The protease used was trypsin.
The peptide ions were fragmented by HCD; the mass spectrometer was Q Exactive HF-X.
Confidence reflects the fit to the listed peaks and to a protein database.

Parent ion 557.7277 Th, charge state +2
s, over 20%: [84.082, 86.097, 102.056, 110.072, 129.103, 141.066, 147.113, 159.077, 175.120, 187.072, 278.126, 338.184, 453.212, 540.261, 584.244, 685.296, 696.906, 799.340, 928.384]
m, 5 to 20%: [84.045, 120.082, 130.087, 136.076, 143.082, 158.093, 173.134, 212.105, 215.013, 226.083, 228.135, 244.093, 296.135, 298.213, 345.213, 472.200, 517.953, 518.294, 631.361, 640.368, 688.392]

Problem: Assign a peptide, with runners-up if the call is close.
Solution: GEENTMDYR (firm)

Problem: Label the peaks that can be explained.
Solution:
* 175.120 = y1
* 338.184 = y2
* 453.212 = y3
* 584.244 = y4
* 685.296 = y5
* 799.340 = y6
* 928.384 = y7
* 187.072 = b2
* 158.093 = y1-NH3
* 159.077 = a2
* 226.083 = int EN-H2O
* 244.093 = int EN
* 84.045 = immonium E-H2O
* 102.056 = immonium E
* 136.076 = immonium Y